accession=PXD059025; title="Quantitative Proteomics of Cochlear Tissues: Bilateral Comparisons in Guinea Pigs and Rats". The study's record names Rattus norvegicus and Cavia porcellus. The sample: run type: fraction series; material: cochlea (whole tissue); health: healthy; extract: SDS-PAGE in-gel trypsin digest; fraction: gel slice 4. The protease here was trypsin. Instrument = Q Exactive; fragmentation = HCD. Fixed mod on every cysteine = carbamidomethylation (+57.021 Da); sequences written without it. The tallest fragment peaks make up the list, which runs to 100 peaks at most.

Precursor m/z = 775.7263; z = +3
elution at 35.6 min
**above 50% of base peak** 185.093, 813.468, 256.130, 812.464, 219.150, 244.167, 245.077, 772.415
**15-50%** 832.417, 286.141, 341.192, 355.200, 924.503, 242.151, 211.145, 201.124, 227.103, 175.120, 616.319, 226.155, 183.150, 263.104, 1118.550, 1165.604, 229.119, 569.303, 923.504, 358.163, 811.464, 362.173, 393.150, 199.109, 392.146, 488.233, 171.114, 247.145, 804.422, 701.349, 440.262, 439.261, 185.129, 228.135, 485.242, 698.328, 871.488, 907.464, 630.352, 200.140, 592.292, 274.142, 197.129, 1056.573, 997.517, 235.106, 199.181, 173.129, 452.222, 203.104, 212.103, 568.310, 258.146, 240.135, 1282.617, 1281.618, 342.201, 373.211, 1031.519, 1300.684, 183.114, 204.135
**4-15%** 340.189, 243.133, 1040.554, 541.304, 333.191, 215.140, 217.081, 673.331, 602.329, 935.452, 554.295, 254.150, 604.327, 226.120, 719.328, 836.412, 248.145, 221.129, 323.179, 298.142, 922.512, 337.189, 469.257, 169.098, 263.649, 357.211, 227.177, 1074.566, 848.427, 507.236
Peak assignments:
| m/z | ion |
|---|---|
| 204.14 | y2+ +GK |
| 341.19 | y3+ +H |
| 469.26 | y4+ +Q |
| 616.32 | y5+ +F |
| 772.42 | y7+ +GV |
| 871.49 | y8+ +V |
| 1031.52 | y9+ +C |
| 1118.55 | y10+ +S |
| 1281.62 | y11+ +Y |
| 203.10 | b2+ +TT |
| 274.14 | b3+ +A |
| 452.22 | y4-NH3+ |
| 185.09 | b2-H2O+ |
| 256.13 | b3-H2O+ |
| 1282.62 | y11+ iso1 |
First choice: TTAIGIDLGTTYSCVGVFQHGK - almost certain, 99%
Molecular formula: C102H161N27O33S
Monoisotopic mass: 2324.1471 Da
Precursor error: +4.3 ppm
Matched intensity: 20%
Bonds covered: 11 of 21
Source protein: Heat shock protein family A (Hsp70) member 1B (LOC100729464, H0WBX1)
Protein positions: 4-25
Observed mass: 2324.157 Da
Order taken from the database: I4-T11, G16-V17, G21-K22